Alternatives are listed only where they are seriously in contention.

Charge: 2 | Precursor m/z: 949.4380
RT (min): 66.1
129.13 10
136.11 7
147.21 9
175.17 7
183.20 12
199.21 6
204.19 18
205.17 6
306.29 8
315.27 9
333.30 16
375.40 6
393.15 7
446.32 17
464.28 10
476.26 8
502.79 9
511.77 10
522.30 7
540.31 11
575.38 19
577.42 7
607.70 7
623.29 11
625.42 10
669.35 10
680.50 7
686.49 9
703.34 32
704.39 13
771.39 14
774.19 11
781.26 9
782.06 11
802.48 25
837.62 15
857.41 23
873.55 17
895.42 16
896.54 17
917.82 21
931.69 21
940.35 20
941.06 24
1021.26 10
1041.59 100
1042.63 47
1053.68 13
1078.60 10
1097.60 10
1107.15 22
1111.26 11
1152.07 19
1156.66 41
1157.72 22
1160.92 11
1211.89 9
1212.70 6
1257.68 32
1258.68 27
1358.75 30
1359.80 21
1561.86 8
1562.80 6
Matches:
1) GMFGM(+15.99)TTDPAAVQELEGK, 0.95
Formula: C80H128N20O29S2
Monoisotopic mass: 1896.8598 Da
Error: +0.9 ppm
Neutral mass: 1896.861 Da
Annotation: y1-H2O at 129.13, y1 at 147.21, y2 at 204.19, y3-H2O at 315.27, y3 at 333.30, b4-H2O at 375.40, b4 at 393.15, y4 at 446.32, b5-H2O at 522.30, b5 at 540.31, y5 at 575.38, b6-H2O at 623.29, y6-NH3 at 686.49, y6 at 703.34, y6 13C at 704.39, y15 2+ at 782.06, y7 at 802.48, b8 at 857.41, y8 at 873.55, precursor-H2O 2+ at 940.35, y10 at 1041.59, y10 13C at 1042.63, y11 at 1156.66, y11 13C at 1157.72, y12 at 1257.68, y12 13C at 1258.68, y13 at 1358.75, y13 13C at 1359.80

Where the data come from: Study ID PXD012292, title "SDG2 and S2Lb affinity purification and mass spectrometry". Source species: Arabidopsis thaliana. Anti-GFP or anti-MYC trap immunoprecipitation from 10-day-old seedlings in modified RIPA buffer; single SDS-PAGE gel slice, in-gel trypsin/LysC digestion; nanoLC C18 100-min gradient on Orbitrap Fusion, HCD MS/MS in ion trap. Sample conditions: material: seedlings; time: 10 days old. Cleavage enzyme: trypsin. Which instrument? Orbitrap Fusion. Fragments were measured at unit resolution, so match them within 0.5 m/z.